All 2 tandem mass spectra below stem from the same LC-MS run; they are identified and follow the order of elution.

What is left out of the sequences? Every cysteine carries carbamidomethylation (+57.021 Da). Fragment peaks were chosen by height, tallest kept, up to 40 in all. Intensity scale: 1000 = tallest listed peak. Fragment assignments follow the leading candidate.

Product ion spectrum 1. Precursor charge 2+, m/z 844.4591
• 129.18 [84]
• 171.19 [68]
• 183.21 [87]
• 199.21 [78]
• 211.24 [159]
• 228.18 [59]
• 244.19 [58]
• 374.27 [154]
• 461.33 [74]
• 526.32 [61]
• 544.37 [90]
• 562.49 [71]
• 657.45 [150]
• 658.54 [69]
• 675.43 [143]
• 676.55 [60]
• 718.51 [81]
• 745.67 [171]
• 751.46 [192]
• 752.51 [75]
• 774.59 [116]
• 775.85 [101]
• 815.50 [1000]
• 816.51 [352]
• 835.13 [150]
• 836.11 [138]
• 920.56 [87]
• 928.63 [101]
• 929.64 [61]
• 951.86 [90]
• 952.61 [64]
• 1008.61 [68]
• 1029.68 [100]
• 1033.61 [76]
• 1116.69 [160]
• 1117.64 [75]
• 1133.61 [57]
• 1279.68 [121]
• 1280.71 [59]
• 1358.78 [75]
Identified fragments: y6 718.51; y7 +P 815.50; y8 +L 928.63; y9 +T 1029.68; y10 +S 1116.69; y11 +Y 1279.68; y13^2 +PL 745.67; b2 +VV 199.21; y1-H2O 129.18; b9-H2O 952.61; a2 171.19; a5 544.37; y7 13C 816.51; y8 13C 929.64; y10 13C 1117.64; y11 13C 1280.71
First choice: VVPLYSTLPPAM(ox)QQK (98%)
Modified residues: oxidation on M12
Elemental formula: C77H126N18O22S
Precursor error: +1.3 ppm
Order not shown by the fragments: P3-L4, P10-K15

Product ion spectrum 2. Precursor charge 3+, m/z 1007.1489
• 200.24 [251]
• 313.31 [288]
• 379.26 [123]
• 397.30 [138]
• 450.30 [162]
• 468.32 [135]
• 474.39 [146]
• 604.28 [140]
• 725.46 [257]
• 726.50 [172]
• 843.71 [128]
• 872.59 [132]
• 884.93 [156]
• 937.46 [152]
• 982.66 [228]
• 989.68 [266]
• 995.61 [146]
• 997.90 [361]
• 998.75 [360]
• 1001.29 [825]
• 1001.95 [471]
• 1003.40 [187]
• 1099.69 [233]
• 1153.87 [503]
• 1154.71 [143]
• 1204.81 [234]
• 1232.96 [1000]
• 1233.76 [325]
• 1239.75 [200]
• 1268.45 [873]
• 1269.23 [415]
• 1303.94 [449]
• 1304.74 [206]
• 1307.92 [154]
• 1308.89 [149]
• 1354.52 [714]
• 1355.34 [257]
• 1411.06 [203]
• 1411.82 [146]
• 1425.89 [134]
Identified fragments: y6 604.28; y21^2 1153.87; y23^2 +GT 1232.96; y24^2 +A 1268.45; y25^2 +A 1303.94; y26^2 +T 1354.52; y27^2 +I 1411.06; b2 +QA 200.24; b3 +I 313.31; b4-NH3 397.30; b5-NH3 468.32; precursor-H2O^3 1001.29
First choice: QAITAAGTGCMAALDAEHYLQEIGSQQGK (90%)
Modified residues: only the fixed ones
Elemental formula: C126H203N37O45S2
Precursor error: +2.4 ppm
Order not shown by the fragments: Q1-A2, G7-T8, G9-I23, G24-K29

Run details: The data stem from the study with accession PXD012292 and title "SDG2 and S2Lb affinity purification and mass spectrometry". organism=Arabidopsis thaliana. Sample details: material: seedlings; time: 10 days old. Proteins were proteolysed with trypsin. Analysis was carried out on Orbitrap Fusion. Fragment tolerance: 0.5 m/z.